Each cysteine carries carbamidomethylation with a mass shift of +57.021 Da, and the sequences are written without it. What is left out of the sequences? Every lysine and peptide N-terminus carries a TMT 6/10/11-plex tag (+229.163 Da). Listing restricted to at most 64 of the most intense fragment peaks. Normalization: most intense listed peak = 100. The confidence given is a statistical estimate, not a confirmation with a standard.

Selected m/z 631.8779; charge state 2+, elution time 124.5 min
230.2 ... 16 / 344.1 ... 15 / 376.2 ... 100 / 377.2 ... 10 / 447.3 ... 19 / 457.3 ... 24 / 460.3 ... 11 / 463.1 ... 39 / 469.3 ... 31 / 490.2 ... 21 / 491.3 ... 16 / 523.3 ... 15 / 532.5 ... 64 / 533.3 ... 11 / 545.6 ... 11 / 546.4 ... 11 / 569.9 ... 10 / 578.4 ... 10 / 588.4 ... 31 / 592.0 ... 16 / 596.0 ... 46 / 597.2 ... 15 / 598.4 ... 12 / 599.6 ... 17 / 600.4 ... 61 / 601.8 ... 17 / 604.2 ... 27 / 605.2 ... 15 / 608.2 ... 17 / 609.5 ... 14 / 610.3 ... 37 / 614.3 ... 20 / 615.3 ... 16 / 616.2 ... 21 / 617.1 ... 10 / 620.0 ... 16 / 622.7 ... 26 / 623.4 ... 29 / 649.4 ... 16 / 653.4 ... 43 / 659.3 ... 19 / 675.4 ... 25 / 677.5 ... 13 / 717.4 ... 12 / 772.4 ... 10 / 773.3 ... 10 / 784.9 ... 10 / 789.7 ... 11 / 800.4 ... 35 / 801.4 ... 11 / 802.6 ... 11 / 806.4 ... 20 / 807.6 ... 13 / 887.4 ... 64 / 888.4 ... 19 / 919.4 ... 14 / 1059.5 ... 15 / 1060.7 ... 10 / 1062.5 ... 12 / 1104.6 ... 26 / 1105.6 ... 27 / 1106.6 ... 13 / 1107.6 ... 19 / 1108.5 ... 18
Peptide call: NLMALDK (very high)
Mass error: -4.5 ppm; Cleavages seen: 6 of 6; From protein: Myoferlin (Myof, Q69ZN7); Position in protein: 1137-1143; Protein's organism: Mus musculus
Explained peaks: b1 at 344.1, y1 at 376.2, y1 M+1 at 377.2, b2 at 457.3, y6^2 at 460.3, y2 at 491.3, b3 at 588.4, y3 at 604.2, parent-H2O^2 at 622.7, b4 at 659.3, y4 at 675.4, b5 at 772.4, y5 at 806.4, y5 M+1 at 807.6, b6 at 887.4, b6 M+1 at 888.4, y6 at 919.4

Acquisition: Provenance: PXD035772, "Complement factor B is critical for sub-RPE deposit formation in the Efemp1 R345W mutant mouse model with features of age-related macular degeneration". The sample material stems from Mus musculus. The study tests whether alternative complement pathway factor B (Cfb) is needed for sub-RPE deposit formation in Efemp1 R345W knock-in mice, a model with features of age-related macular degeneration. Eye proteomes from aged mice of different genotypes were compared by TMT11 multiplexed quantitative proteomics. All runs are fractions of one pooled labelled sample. Protein cleavage by trypsin. Which instrument and fragmentation? Orbitrap Fusion Lumos and CID. Fragment tolerance: 0.5 m/z.